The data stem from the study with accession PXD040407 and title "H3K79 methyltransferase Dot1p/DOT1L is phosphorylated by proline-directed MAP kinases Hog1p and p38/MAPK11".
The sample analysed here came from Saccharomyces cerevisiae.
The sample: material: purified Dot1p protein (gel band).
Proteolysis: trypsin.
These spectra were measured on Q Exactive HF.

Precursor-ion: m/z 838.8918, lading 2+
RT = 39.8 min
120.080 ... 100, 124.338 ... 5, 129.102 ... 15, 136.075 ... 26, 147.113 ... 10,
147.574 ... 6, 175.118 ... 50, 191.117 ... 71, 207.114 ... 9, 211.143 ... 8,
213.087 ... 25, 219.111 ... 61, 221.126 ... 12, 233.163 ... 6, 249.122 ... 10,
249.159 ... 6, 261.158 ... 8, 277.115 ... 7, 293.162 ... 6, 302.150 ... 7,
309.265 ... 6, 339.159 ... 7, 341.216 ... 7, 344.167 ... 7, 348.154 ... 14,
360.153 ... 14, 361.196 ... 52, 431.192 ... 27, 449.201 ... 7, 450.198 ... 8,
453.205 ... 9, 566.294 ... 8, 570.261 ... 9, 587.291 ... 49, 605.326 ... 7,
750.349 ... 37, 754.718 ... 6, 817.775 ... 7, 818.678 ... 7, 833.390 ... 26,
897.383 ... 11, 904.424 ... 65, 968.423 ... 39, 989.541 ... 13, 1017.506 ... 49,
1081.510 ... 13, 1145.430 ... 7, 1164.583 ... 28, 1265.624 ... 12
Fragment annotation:
* 175.12 = y1
* 361.20 = y2
* 587.29 = y4
* 750.35 = y5
* 897.38 = y6
* 968.42 = y7
* 1081.51 = y8
* 219.11 = b2
* 348.15 = b3
* 449.20 = b4
* 344.17 = y2-NH3
* 570.26 = y4-NH3
* 833.39 = y6-CH4SO
* 904.42 = y7-CH4SO
* 1017.51 = y8-CH4SO
* 1164.58 = y9-CH4SO
* 1265.62 = y10-CH4SO
* 431.19 = b4-H2O
* 191.12 = a2
* 221.13 = int(TF-CO)
* 233.16 = int(FL-CO)
* 249.12 = int(TF)
* 261.16 = int(FL)
* 277.12 = int(FE)
* 120.08 = Imm-F
* 136.08 = Imm-Y
Match: AFETFLAM[Oxidation]YPEWR
Match probability: 0.99
Calculated monoisotopic mass: 1675.7705 Da
Error: -0.8 ppm
Bonds covered: 10 of 12
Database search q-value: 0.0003
Protein: Trehalose-phosphatase (TPS2, P31688)
Precursor neutral mass: 1675.769 Da
Residues the ladder does not order: A1-F2, P10-E11